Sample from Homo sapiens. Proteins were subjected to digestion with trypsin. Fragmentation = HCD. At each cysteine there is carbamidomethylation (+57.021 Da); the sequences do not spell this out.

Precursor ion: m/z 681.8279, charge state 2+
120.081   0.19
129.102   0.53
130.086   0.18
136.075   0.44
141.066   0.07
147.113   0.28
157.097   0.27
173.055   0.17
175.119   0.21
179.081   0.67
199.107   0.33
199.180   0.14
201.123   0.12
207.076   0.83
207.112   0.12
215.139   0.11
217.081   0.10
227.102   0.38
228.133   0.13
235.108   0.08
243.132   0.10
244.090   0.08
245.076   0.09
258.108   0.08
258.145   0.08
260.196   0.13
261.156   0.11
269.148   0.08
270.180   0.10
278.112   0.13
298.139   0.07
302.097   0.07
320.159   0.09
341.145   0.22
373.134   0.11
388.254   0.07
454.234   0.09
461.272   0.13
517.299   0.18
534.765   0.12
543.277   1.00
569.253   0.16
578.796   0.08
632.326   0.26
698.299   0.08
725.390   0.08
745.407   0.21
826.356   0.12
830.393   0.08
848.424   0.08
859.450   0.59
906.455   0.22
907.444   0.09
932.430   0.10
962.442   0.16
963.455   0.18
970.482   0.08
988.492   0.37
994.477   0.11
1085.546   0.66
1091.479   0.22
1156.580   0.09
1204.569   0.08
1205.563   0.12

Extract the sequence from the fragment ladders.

The 2+ precursor ion, m/z 681.8279, has neutral mass 1361.641 Da.

y ladder as read from the C-terminus, with water plus a proton (19.018) as the base:
y1 147.113: +128.095 = K
y2 260.196: +113.083 = L/I
y3 388.254: +128.058 = Q
y4 517.299: +129.045 = E
y5 632.326: +115.027 = D
y6 745.407: +113.081 = L/I
y7 859.450: +114.043 = N
y8 988.492: +129.042 = E
y9 1085.546: +97.054 = P
y10 1156.580: +71.034 = A
Remaining mass between the last y ion and MH+: 206.07 = Y with the terminal +43.01

b ladder, starting at 1.007 for a proton, read from the N-terminus:
b1 207.076: +206.069 = Y with the terminal +43.01
b2 278.112: +71.036 = A

[+43.0058]-YAPENLDEQIK is the matched peptide, and its calculated mass is 1361.646 Da. The masses do not tell L from I, so that choice is not read from the ladders.

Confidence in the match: 99%
Peak annotations:
ion	m/z
y1-H2O	129.102
y1-NH3	130.086
Imm-Y	136.075
y1	147.113
a1	179.081
int PE-CO	199.107
b1	207.076
int DE-CO	217.081
int PE	227.102
int NL	228.133
int EN	244.090
int DE	245.076
int EQ	258.108
y2	260.196
b2	278.112
int APE	298.139
int PEN	341.145
int DEQ	373.134
y3	388.254
y4	517.299
y9-NH3(2+)	534.765
y9(2+)	543.277
int PENLD	569.253
y10(2+)	578.796
y5	632.326
int PENLDE	698.299
y6	745.407
y7	859.450
y8-H2O	970.482
y8	988.492
y9	1085.546
y10	1156.580